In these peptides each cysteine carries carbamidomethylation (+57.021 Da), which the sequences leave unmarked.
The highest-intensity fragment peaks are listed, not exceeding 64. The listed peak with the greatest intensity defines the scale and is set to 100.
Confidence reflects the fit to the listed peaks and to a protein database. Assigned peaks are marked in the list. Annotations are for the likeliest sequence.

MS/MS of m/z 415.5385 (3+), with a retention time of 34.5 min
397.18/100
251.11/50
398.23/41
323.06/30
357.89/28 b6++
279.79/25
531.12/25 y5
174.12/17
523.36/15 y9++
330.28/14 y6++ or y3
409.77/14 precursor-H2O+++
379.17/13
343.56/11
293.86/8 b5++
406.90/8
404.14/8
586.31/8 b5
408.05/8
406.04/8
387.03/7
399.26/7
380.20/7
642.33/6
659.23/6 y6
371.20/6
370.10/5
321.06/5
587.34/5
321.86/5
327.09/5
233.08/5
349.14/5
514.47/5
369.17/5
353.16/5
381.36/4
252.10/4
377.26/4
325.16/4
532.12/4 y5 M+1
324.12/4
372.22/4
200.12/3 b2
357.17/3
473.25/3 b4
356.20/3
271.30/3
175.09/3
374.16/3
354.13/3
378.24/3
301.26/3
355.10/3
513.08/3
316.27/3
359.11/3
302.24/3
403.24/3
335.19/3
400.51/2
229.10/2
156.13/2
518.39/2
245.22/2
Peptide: AKSWIQNSHSS
Confidence: near certain
Modifications: none
Elemental formula: C53H81N17O18
Calculated mass: 1243.5945 Da
Intensity explained: 21%
Cleavages seen: 4 of 10
Organism: Borreliella burgdorferi
Observed mass: 1243.594 Da

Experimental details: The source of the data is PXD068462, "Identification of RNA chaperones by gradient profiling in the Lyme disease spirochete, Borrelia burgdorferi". The analysed material came from Borreliella burgdorferi. Sample conditions: run type: fraction series; strain: B31-5A4; material: cell lysate; medium: BSK-II medium; extract: glycerol gradient 10-40% fraction; fraction: fraction 5. Digestion protease: trypsin. For these measurements the instrument was LTQ Orbitrap Velos and fragmentation was done by CID. MS2 resolution: low (0.5 m/z tolerance).